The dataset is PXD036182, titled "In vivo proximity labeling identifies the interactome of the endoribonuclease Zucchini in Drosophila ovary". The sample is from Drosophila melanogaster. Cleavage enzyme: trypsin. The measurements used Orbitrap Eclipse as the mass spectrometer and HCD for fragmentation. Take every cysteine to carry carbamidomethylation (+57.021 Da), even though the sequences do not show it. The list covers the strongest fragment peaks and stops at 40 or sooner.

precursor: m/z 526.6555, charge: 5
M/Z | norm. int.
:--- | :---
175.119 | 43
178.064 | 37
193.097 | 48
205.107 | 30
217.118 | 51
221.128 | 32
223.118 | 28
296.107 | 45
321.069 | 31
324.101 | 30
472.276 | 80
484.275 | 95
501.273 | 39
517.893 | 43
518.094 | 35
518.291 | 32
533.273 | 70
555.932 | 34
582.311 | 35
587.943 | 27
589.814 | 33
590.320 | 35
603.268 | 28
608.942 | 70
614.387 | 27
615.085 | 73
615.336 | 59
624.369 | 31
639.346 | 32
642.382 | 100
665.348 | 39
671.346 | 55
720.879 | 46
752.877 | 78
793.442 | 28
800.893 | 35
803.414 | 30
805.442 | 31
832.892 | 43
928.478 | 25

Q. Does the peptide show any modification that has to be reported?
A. Yes, list oxidation on M16.

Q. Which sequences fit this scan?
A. KITELGYCCYYIHAKM(+15.99)AQAHR [secure, 99%]

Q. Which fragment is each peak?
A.
mz,ion
642.382,b6
472.276,b4
752.877,y12++
533.273,y9++
608.942,y14+++
671.346,y11++
720.879,y12-CH4SO++
832.892,y13++
175.119,y1
665.348,y6-CH4SO
501.273,y9-CH4SO++
582.311,y5
800.893,y13-CH4SO++
590.320,y10++ M+1
589.814,y10++
639.346,y11-CH4SO++
805.442,b7
624.369,b6-H2O
793.442,y7-CH4SO
614.387,a6
928.478,y8

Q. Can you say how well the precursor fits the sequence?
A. The theoretical value, m/z 526.6553, yields a relative error of +0.4 ppm.

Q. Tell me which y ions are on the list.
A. y1, y5, y8, y9, y10, y11, y12, y13 and y14.